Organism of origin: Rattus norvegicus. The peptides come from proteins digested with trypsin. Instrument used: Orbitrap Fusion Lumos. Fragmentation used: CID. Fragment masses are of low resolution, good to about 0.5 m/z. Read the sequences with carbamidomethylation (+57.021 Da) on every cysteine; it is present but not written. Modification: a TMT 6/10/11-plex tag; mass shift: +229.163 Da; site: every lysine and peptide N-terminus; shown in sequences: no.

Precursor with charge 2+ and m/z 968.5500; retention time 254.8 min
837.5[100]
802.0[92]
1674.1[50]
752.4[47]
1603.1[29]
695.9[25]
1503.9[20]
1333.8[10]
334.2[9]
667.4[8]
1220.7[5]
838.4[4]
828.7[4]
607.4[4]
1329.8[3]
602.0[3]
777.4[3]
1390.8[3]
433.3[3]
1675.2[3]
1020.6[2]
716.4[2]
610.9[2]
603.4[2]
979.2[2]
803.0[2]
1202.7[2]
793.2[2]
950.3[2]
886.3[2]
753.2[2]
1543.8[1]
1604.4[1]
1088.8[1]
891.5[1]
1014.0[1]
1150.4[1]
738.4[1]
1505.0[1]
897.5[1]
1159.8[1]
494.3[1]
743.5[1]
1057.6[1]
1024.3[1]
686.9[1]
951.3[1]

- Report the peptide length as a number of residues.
  It has 16 residues.

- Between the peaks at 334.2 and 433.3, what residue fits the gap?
  It works out to 99.1, which fits valine (V) (residue mass 99.1).

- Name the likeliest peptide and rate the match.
  YTIGLNESLLGIVAPF
Certainty: very high

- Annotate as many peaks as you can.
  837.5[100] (?)
802.0[92] (?)
1674.1[50] (b(14))
752.4[47] (?)
1603.1[29] (b(13))
695.9[25] (?)
1503.9[20] (b(12))
1333.8[10] (b(10))
334.2[9] (y(3))
667.4[8] (?)
1220.7[5] (b(9))
838.4[4] (?)
828.7[4] (?)
607.4[4] (b(3))
1329.8[3] (y(13))
602.0[3] (?)
777.4[3] (b(5))
1390.8[3] (b(11))
433.3[3] (y(4))
1675.2[3] (b(14) isotope)
1020.6[2] (b(7))
716.4[2] (y(7))
610.9[2] (?)
603.4[2] (y(6))
979.2[2] (?)
803.0[2] (?)
1202.7[2] (b(9)-H2O)
793.2[2] (?)
950.3[2] (?)
886.3[2] (?)
753.2[2] (?)
1543.8[1] (?)
1604.4[1] (?)
1088.8[1] (?)
891.5[1] (b(6))
1014.0[1] (?)
1150.4[1] (?)
738.4[1] (?)
1505.0[1] (b(12) isotope)
897.5[1] (?)
1159.8[1] (?)
494.3[1] (b(2))
743.5[1] (?)
1057.6[1] (?)
1024.3[1] (?)
686.9[1] (?)
951.3[1] (?)

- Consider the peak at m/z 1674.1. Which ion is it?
  The signal at m/z 1674.1 corresponds to b(14), namely the first 14 residues (YTIGLNESLLGIVA), charge 1+.

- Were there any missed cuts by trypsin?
  Count: 0.

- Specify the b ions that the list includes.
  b2, b3, b5, b6, b7, b9, b10, b11, b12, b13 and b14.

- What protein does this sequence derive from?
  Enoyl-CoA delta isomerase 1, mitochondrial (Eci1, P23965), residues 159 to 174; number of other genes with the same peptide: 1.